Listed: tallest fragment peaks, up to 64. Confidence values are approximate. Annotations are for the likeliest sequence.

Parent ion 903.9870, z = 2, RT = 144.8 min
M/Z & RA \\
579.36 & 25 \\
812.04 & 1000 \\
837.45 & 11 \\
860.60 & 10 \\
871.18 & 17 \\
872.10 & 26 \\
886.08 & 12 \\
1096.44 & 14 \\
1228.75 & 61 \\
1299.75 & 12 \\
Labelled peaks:
y9 1228.75
y13 2+ 812.04
b6 579.36
Potential peptides:
  IAPPEAPVTGYMFGK[+229.1629] (high)
Calculated mass: 1805.9589 Da | Precursor mass error: +0.3 ppm | Matched intensity: 91% | Species: Homo sapiens | Neutral mass: 1805.959 Da | Order not shown by the fragments: I1-A2, P3-A6, P7-K15

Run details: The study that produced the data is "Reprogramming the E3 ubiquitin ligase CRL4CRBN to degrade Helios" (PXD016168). The specimen is from Homo sapiens. The sample: run type: fraction series; strain: Jurkat; material: cells; health: T-cell acute lymphoblastic leukemia cell line; time: 4 hours; tmt channels: vehicle (DMSO) x3, ALV1 1 µM, ALV2 1 µM; fraction: 17. The proteins underwent trypsin digestion. Instrument = Orbitrap Fusion Lumos; fragmentation = CID. Fragments were measured at unit resolution, so match them within 0.5 m/z.